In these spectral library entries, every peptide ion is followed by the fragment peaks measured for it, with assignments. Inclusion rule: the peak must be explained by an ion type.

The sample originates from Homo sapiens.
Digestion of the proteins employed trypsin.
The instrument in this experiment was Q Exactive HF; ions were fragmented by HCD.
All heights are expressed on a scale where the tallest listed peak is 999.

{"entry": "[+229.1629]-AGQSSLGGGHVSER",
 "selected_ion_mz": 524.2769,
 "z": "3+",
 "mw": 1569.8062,
 "x": [110.07,112.09,158.09,167.09,175.12,195.09,209.14,217.08,230.17,237.13,252.11,273.21,294.16,301.21,309.13,314.16,342.67,351.18,358.23,371.19,374.17,391.19,399.70,458.29,486.29,490.26,545.33,555.31,573.32,627.32,632.36,642.34,660.35,684.34,741.36,780.37,781.36,798.39,830.46,887.48,911.47,944.50,998.50],
 "rel": [981,77,89,137,550,155,140,58,351,148,153,105,61,235,289,135,77,64,412,76,61,419,97,203,715,616,184,343,500,143,413,446,662,113,255,62,83,999,65,87,161,114,56],
 "assignment": ["H immonium","R-NH3 immonium","y1-NH3","int. GH-CO","y1","int. GH","int. HV-CO","int. SE","whole tag","int. HV","int. GGH","a1","int. GHV","b1","int. GGGH","y5 2+","y6 2+","int. GGHV","b2","y7 2+","y3-NH3","y3","y8 2+","a3","b3","y4","a4","b4-H2O","b4","y5","a5","b5-H2O","b5","y6","y7","y8-H2O","y8-NH3","y8","b7","b8","y9","b9","y10"]}
Confidence: secure

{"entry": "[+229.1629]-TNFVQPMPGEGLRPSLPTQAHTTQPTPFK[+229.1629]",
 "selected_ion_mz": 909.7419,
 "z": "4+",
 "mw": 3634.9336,
 "x": [110.07,120.08,171.11,181.11,209.10,221.10,230.17,239.11,310.70,327.17,331.22,376.28,445.26,523.34,564.34,592.33,620.40,663.40,691.40,721.44,791.46,800.49,818.50,819.46,929.53,977.53,1047.55,1047.61,1076.58,1132.10,1140.60,1148.65,1176.12],
 "rel": [831,75,49,55,80,43,635,74,48,52,80,487,172,129,153,492,999,65,412,147,62,56,570,617,115,70,89,52,66,42,189,44,154],
 "assignment": ["H immonium","F immonium","int. GL","int. AH-CO","int. AH","int. HT-H2O","whole tag","int. HT","y3 2+","int. PTQ","b1","y1","b2","y2","a3","b3","y3","a4","b4","y4","a5","y5-H2O","y5","b5","y6-NH3","b16 2+","b7","y7","b18 2+","b19-NH3 2+","b19 2+","y8","b20 2+"]}
Confidence: secure

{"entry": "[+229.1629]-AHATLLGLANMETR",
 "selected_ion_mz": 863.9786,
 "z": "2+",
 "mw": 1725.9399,
 "x": [110.07,112.09,158.09,175.12,181.11,186.09,209.10,230.17,259.14,273.21,276.17,301.21,310.15,410.27,438.27,447.27,481.31,509.30,536.25,592.34,610.35,633.27,695.44,705.42,721.33,723.44,836.52,891.43,893.54,1004.52,1006.62,1117.60,1200.64,1218.65,1289.69,1426.75],
 "rel": [519,43,134,275,42,43,223,999,70,341,418,537,65,289,504,238,97,319,45,102,367,66,95,63,78,214,103,198,175,214,62,131,43,277,270,146],
 "assignment": ["H immonium","R-NH3 immonium","y1-NH3","y1","int. HA-CO","int. AN","int. HA","whole tag","y2-NH3","a1","y2","b1","int. HAT","a2","b2","b7 2+","a3","b3","y4","b4-H2O","b4","y5-NH3","a5","b5-H2O","y6","b5","b6","y8","b7","y9","b8","y10","y11-H2O","y11","y12","y13"]}
Confidence: secure

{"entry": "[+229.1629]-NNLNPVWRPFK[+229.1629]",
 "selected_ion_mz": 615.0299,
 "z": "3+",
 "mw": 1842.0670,
 "x": [112.09,120.08,159.09,230.17,316.22,344.21,376.28,430.26,458.26,523.34,543.35,571.34,579.85,620.40,657.39,668.36,685.38,759.47,782.44,853.51,881.50,945.55,1158.70,1272.74],
 "rel": [94,113,391,999,83,313,467,97,562,144,150,363,97,785,102,84,946,216,104,84,161,122,213,89],
 "assignment": ["R-NH3 immonium","F immonium","W immonium","whole tag","a1","b1","y1","a2","b2","y2","a3","b3","y7 2+","y3","a4","b4-NH3","b4","y4-NH3","b5","a6","b6","y5-NH3","y7","y8"]}
Confidence: secure